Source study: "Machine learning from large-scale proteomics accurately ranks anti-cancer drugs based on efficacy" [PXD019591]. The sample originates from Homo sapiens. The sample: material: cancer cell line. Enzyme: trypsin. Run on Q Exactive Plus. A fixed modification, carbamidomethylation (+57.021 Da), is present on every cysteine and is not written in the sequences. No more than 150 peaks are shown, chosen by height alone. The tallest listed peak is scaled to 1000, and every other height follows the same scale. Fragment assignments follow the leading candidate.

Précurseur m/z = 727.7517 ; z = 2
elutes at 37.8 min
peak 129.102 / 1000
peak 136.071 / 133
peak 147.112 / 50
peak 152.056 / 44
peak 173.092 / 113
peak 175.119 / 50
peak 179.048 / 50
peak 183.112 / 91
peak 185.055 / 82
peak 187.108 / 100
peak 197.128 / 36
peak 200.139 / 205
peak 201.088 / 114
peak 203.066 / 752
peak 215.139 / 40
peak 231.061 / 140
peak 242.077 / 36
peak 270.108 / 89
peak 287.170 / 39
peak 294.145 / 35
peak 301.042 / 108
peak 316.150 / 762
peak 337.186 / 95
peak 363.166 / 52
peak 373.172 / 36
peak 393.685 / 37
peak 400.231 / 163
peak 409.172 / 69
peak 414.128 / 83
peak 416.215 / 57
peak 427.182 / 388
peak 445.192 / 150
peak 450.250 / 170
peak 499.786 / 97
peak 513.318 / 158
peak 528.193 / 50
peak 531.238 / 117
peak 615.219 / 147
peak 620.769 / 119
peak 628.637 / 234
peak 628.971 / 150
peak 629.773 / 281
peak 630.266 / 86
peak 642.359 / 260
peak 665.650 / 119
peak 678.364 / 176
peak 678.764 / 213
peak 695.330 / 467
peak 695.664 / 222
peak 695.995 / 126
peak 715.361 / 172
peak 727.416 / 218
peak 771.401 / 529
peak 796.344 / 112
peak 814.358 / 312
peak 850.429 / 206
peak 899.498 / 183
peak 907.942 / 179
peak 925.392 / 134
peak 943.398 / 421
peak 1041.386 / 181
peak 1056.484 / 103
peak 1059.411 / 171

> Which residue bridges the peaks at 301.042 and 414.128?
Difference 113.086, in line with leucine or isoleucine (L/I) (residue mass 113.084).

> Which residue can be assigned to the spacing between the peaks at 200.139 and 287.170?
The residue matching the gap of 87.031 is serine (S), residue mass 87.032.

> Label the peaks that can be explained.
y2 301.04, y3 414.13, b2 200.14, b3 287.17, b4 416.22, b5 531.24, b9 1041.39, y2-H3PO4 203.07, y3-H3PO4 316.15, y4-H3PO4 445.19, b2-NH3 183.11, b8-H3PO4 814.36, b9-H3PO4 943.40, b10-H3PO4 1056.48, precursor-H3PO4++ 678.76

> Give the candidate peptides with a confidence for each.
AKSEDS[Phospho]DVELS[Phospho]D [99%]

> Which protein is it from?
Zinc finger MYM-type protein 4 (ZMYM4, Q5VZL5), residues 1537 to 1548.

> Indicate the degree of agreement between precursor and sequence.
m/z (calc) = 727.7522; error = -0.7 ppm.